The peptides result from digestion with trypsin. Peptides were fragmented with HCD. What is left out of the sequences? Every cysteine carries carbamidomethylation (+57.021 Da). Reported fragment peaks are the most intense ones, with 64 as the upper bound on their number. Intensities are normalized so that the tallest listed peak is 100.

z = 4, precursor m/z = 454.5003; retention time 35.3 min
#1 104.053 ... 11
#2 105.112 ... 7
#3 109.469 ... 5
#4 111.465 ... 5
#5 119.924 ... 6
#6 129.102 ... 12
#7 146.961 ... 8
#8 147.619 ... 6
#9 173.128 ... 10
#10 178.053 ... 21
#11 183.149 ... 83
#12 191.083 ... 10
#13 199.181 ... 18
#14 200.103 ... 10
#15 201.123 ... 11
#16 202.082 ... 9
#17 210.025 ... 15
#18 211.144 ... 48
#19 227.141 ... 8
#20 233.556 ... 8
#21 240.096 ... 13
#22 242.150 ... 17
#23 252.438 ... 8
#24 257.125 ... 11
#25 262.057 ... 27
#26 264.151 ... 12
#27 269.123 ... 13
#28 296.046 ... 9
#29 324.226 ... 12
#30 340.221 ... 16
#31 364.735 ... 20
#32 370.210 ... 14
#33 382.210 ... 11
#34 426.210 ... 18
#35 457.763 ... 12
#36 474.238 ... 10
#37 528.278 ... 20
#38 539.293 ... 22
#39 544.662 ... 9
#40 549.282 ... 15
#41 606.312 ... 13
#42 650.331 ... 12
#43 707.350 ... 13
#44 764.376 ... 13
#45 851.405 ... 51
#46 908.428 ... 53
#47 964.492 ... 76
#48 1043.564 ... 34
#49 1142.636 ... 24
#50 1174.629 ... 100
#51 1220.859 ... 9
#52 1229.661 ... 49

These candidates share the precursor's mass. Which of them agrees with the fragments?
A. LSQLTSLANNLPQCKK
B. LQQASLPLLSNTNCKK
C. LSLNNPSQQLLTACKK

B, peptide LQQASLPLLSNTNCKK. Ion types: b and y; matched: 1 for A, 11 for B and 1 for C.

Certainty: 99%
Identified fragments: 1174.629 y10; 964.492 y8; 851.405 y7; 539.293 y9++; 528.278 b5; 426.210 y7++; 242.150 b2; 549.282 y4; 370.210 b3; 764.376 y6; 650.331 y5; 129.102 y1-H2O; 474.238 y8-NH3++